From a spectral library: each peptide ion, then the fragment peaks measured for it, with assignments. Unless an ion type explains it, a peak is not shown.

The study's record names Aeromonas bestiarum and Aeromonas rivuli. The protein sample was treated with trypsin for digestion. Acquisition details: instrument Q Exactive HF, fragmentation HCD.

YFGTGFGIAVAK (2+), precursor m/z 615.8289
120.081;57% imm F
129.102;10% y1-H2O+
130.086;5% y1-NH3+
136.076;100% imm Y
141.065;1% int GT-H2O
143.118;2% int GI-CO
147.113;7% y1+
159.076;1% int GT
171.113;2% int GI
177.102;2% int FG-CO
200.139;2% y2-H2O+
201.124;4% y2-NH3+
205.099;2% int FG
218.150;8% y2+
242.151;1% int GIA
283.144;38% a2+
288.136;1% int FGT-H2O
306.144;1% int FGT
311.139;5% b2+
317.218;2% y3+
388.255;5% y4+
558.363;2% y6+
762.454;1% y8+
920.520;4% y10+
How sure: confident, 99%

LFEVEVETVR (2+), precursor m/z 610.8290
120.081;100% imm F
158.092;3% y1-NH3+
173.129;2% int TV-CO
175.119;11% y1+
183.113;8% int TV-H2O
201.123;6% int TV
211.107;3% int EV-H2O
229.118;4% int EV
233.164;42% a2+
249.123;4% int FE-CO
261.159;15% b2+
274.188;2% y2+
277.118;6% int FE
358.210;2% y3-NH3+
375.235;6% y3+
390.203;2% b3+
504.281;3% y4+
603.350;7% y5+
732.388;6% y6+
831.451;7% y7+
960.501;5% y8+
How sure: confident, 99%

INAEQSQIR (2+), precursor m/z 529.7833
158.092;36% y1-NH3+
173.092;10% int AE-CO
175.119;79% y1+
186.088;22% int NA
200.140;14% a2+
201.087;10% int AE
211.108;35% b2-NH3+
216.098;11% int QS
228.135;100% b2+
271.178;9% a3+
288.203;22% y2+
299.173;16% b3+
315.130;8% int NAE
503.293;28% y4+
614.330;9% y5-NH3+
631.352;42% y5+
760.400;23% y6+
831.435;49% y7+
945.474;19% y8+
How sure: confident, 99%

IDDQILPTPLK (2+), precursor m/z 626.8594
129.102;43% y1-H2O+
130.086;37% y1-NH3+
147.113;56% y1+
171.112;5% int PT-CO
181.097;9% int PT-H2O
183.149;28% int LP-CO
199.107;9% int PT
199.180;5% int IL-CO
201.123;50% a2+
203.066;6% int DD-CO
211.144;24% int LP
227.174;6% int IL
229.118;51% b2+
231.060;9% int DD
244.092;40% int DQ
260.196;12% y2+
339.239;10% y3-H2O+
344.143;16% b3+
357.177;11% int DQI
357.249;100% y3+
359.119;16% int DDQ
409.242;5% int LPTP
440.286;5% y4-H2O+
454.191;6% b4-H2O+
458.295;6% y4+
472.204;16% b4+
537.341;21% y5-H2O+
555.350;40% y5+
668.432;27% y6+
781.515;15% y7+
892.541;6% y8-NH3+
1139.620;6% y10+
How sure: confident, 99%

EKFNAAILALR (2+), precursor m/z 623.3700
120.081;100% imm F
158.092;28% y1-NH3+
175.119;86% y1+
240.134;100% b2-H2O+
258.142;15% b2+
271.177;21% y2-NH3+
288.203;14% y2+
472.326;20% y4+
585.408;30% y5+
656.446;32% y6+
727.481;18% y7+
841.527;24% y8+
988.594;38% y9+
How sure: confident, 98%